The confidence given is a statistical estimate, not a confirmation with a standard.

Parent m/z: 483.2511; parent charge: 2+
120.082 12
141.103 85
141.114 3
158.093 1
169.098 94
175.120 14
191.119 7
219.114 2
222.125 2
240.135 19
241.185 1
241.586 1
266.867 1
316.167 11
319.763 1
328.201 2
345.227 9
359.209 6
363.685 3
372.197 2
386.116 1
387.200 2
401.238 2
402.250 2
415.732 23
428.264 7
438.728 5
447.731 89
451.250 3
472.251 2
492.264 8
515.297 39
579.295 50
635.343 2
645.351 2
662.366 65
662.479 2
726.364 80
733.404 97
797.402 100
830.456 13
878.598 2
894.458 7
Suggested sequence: APAFSM[+15.9949]GIR (confident)
Theoretical neutral mass: 964.4800 Da
Intensity explained: 97%
From protein: Protein CIMAP1D (CIMAP1D, Q3SX64)
Residues: 255-263
Precursor neutral mass: 964.488 Da
Stretches of unproven order: G7-I8
Peak annotations:
| m/z | ion |
|---|---|
| 120.082 | imm. F |
| 141.103 | a2 |
| 158.093 | y1-NH3 |
| 169.098 | b2 |
| 175.120 | y1 |
| 191.119 | int. AF-CO |
| 219.114 | int. AF |
| 222.125 | b3-H2O |
| 240.135 | b3 |
| 316.167 | int. PAF |
| 328.201 | y3-NH3 |
| 345.227 | y3 |
| 359.209 | a4 |
| 363.685 | y6^2 |
| 387.200 | b4 |
| 415.732 | y8-CH4SO^2 |
| 428.264 | y4-CH4SO |
| 438.728 | y8-H2O^2 |
| 447.731 | y8^2 |
| 451.250 | parent-CH4SO^2 |
| 492.264 | y4 |
| 515.297 | y5-CH4SO |
| 579.295 | y5 |
| 662.366 | y6-CH4SO |
| 726.364 | y6 |
| 733.404 | y7-CH4SO |
| 797.402 | y7 |
| 830.456 | y8-CH4SO |
| 894.458 | y8 |

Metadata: Biological source: Homo sapiens. Enzyme: trypsin. Fragmentation was carried out by HCD.